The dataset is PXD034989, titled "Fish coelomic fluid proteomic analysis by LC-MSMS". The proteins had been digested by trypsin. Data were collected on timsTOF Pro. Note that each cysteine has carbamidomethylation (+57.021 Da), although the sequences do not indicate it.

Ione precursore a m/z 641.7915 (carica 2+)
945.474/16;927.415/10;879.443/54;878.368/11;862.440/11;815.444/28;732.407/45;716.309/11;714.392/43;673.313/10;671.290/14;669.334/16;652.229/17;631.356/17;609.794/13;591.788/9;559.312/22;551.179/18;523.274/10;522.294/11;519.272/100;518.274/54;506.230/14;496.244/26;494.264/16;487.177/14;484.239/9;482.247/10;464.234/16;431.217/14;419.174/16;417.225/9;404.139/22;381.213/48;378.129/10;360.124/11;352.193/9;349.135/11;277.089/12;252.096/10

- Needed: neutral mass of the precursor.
  From (m/z − 1.00728) × 2 we get 1281.568 Da.

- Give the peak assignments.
  381.21,y3
518.27,y4
631.36,y5
732.41,y6
879.44,y7
404.14,b3
551.18,b4
652.23,b5
714.39,y6-H2O
815.44,y7-CH4SO
431.22,y7-H2O^2
609.79,prec-CH4SO^2

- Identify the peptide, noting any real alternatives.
  [-17.0265]-QYEM[+15.9949]TIHSFK - confident

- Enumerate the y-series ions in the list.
  y3, y4, y5, y6 and y7.

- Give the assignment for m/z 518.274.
  m/z 518.274 is y4: the last 4 residues (HSFK), charge 1+.

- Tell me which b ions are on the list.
  b3, b4 and b5.